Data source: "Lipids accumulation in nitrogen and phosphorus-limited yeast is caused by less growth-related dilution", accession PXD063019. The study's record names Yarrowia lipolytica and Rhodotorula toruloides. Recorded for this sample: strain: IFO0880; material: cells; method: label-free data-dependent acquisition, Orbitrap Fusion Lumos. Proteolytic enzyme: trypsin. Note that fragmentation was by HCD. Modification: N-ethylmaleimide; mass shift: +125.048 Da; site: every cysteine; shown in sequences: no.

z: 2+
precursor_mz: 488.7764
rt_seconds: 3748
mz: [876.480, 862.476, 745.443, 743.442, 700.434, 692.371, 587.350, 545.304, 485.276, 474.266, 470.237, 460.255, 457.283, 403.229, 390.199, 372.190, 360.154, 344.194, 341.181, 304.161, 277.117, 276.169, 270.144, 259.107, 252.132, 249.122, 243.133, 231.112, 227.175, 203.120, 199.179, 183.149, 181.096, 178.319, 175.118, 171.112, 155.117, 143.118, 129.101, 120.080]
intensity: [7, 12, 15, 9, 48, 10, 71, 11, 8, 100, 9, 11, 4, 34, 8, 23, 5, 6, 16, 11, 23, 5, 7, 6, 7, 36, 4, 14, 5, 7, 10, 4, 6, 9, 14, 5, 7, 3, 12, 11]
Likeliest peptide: EFLLAVER
Assignment confidence: 0.99
PTMs: none
Monoisotopic mass: 975.5389 Da
Precursor error: -0.7 ppm
Matched intensity: 68%
Backbone bonds with an ion: 6 of 7
Measured neutral mass: 975.538 Da
Order taken from the database: E1-F2
Peaks accounted for:
y1	175.118
y2	304.161
y3	403.229
y4	474.266
y5	587.350
y6	700.434
b2	277.117
b3	390.199
b2-H2O	259.107
b3-H2O	372.190
b4-H2O	485.276
a2	249.122
int. AV-CO	143.118
int. AV	171.112
int. LL-CO	199.179
int. LL	227.175
imm(F)	120.080